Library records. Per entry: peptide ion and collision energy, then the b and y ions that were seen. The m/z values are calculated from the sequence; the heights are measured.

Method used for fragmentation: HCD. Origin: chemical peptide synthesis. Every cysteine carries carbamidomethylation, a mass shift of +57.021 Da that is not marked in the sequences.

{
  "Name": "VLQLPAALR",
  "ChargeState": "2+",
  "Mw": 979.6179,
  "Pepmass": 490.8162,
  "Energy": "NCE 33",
  "peaks": [[175.119, 7, "y_1"], [213.160, 5, "b_2"], [264.169, 15, "y_5^2"], [288.203, 2, "y_2"], [341.218, 7, "b_3"], [359.240, 2, "y_3"], [430.277, 5, "y_4"], [527.330, 100, "y_5"], [640.414, 25, "y_6"], [768.473, 14, "y_7"]]
}

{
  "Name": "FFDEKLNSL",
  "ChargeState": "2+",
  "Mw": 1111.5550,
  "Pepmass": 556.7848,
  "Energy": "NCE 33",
  "peaks": [[132.102, 22, "y_1"], [219.134, 24, "y_2"], [295.144, 22, "b_2"], [333.177, 3, "y_3"], [410.171, 11, "b_3"], [446.261, 3, "y_4"], [539.214, 7, "b_4"], [574.356, 19, "y_5"], [703.398, 22, "y_6"], [780.393, 7, "b_6"], [818.425, 100, "y_7"], [894.436, 7, "b_7"], [965.494, 33, "y_8"], [981.468, 3, "b_8"]]
}

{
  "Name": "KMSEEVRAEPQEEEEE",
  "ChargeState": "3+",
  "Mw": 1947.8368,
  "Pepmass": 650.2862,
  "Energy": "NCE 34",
  "peaks": [[148.060, 100, "y_1"], [260.143, 11, "b_2"], [277.103, 11, "y_2"], [347.175, 2, "b_3"], [406.146, 2, "y_3"], [430.718, 2, "b_7^2"], [476.217, 2, "b_4"], [530.758, 35, "b_9^2"], [579.285, 10, "b_10^2"], [605.260, 3, "b_5"], [643.314, 37, "b_11^2"], [704.328, 2, "b_6"], [707.835, 41, "b_12^2"], [772.357, 33, "b_13^2"], [836.878, 21, "b_14^2"], [860.429, 3, "b_7"], [901.399, 5, "b_15^2"], [931.467, 2, "b_8"], [1060.509, 25, "b_9"], [1285.620, 4, "b_11"]]
}

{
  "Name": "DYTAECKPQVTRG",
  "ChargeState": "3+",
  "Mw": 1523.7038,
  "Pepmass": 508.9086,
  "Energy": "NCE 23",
  "peaks": [[279.098, 18, "b_2"], [329.188, 2, "y_6^2"], [380.145, 9, "b_3"], [393.235, 2, "y_7^2"], [473.250, 15, "y_8^2"], [537.772, 24, "y_9^2"], [573.290, 55, "y_10^2"], [623.814, 100, "y_11^2"], [657.368, 6, "y_6"]]
}

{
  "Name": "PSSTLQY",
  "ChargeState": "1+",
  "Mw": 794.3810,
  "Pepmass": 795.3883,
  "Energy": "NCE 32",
  "peaks": [[182.081, 10, "y_1"], [185.092, 42, "b_2"], [272.124, 32, "b_3"], [310.140, 38, "y_2"], [373.172, 100, "b_4"], [423.224, 10, "y_3"], [486.256, 44, "b_5"], [614.314, 32, "b_6"]]
}